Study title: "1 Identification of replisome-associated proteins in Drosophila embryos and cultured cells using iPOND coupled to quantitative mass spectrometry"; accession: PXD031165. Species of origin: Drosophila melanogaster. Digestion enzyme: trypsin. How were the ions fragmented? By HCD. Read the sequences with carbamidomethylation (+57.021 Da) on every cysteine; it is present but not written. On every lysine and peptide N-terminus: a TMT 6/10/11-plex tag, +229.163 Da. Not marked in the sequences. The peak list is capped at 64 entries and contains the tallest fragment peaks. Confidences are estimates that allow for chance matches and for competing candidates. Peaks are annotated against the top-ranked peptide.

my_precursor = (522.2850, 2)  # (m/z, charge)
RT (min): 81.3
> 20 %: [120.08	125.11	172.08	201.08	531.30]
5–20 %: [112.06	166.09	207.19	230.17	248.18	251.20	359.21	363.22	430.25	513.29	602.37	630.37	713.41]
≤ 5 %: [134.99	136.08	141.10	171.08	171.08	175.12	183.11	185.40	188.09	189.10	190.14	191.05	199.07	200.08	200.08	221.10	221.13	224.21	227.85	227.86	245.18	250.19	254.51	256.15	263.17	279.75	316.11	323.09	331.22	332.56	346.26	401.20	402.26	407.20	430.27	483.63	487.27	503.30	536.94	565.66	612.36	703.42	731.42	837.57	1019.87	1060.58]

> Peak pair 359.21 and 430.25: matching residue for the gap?
Subtraction gives 71.04, which matches the residue mass of alanine (A) (71.04).

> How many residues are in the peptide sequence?
A total of 7 residues.

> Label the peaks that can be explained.
120.08 imm. F; 166.09 y1; 230.17 intact tag; 331.22 a1; 359.21 b1; 402.26 a2; 430.25 b2; 503.30 a3; 531.30 b3; 602.37 a4; 612.36 b4-H2O; 630.37 b4; 703.42 a5; 713.41 b5-H2O; 731.42 b5

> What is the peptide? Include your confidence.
{"EATVTFF": "very strong, 98%"}

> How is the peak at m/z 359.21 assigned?
The peak at m/z 359.21 belongs to b1, i.e. the first residue (E), charge 1+.